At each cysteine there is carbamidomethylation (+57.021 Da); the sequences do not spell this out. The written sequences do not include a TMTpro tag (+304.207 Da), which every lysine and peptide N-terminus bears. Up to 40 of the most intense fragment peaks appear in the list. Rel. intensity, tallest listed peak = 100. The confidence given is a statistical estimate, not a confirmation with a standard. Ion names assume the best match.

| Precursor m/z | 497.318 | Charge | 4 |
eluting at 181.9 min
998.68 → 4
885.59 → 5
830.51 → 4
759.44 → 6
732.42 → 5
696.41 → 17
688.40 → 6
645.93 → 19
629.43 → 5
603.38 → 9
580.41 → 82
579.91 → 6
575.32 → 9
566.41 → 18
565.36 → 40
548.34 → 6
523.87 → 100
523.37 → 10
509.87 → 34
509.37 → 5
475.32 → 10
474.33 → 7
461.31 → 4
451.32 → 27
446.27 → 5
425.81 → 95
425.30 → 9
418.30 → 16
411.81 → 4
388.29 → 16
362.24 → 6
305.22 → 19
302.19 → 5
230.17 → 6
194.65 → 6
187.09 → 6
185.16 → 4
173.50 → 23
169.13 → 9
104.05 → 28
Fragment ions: 451.32 = y1; 565.36 = y2; 696.41 = y3; 418.30 = b1; 425.81 = b2 2+; 474.33 = b3 2+; 523.87 = b4 2+; 580.41 = b5 2+; 645.93 = b6 2+; 548.34 = y2-NH3; 629.43 = int. KPV; 104.05 = imm M; 305.22 = cleaved tag
Peptide candidates:
1. IKPVLMMNK [0.99]
Modified residues: only the fixed ones | Molecular formula: C72[13C]21H163N15[15N]6O20S2 | Theoretical neutral mass: 1985.2351 Da | Bond coverage: 8 of 8 | Protein match: Elongation factor 2 (Eef2, P58252) | Species: Mus musculus | Observed mass: 1985.243 Da | Order not shown by the fragments: none

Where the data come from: The sample originates from Mus musculus. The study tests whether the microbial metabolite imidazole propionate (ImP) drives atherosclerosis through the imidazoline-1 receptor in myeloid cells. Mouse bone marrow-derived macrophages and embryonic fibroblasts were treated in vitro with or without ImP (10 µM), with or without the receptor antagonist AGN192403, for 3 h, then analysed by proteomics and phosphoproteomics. The proteins underwent trypsin digestion. Mass spectrometer: Orbitrap Fusion. Fragmentation method: HCD.